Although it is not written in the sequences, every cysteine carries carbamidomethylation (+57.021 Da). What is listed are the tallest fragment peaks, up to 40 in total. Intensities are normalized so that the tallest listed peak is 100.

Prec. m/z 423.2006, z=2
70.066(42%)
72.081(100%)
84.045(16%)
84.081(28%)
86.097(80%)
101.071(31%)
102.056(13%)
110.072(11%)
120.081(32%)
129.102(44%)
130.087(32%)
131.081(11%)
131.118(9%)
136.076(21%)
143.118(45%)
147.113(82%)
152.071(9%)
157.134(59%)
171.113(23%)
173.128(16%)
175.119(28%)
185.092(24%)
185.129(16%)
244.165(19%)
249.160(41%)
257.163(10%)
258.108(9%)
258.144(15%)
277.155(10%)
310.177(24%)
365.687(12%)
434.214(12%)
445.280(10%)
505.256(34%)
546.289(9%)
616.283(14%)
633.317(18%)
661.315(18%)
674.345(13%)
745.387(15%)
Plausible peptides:
1. DPQAMQR 0.99
Elemental formula: C33H56N12O12S
Precursor error: +0.6 ppm
Intensity explained: 22%
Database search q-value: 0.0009
Protein: Heat shock protein hsp-6 (hsp-6, P11141)
Protein positions: 280-286
Order not fixed by the main ion series: M5-Q6
Assigned peaks: 70.07 (Imm-P), 84.05 (Imm-Q-NH3), 101.07 (Imm-Q), 175.12 (y1), 185.09 (a2), 365.69 (y6^2), 434.21 (y3), 505.26 (y4), 616.28 (y5-NH3), 633.32 (y5)

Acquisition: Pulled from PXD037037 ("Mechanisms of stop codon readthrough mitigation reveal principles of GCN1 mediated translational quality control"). Species listed for the study: Caenorhabditis elegans and Homo sapiens. Proteins were digested with trypsin. The mass spectrometer used was Q Exactive HF, with HCD as the fragmentation method.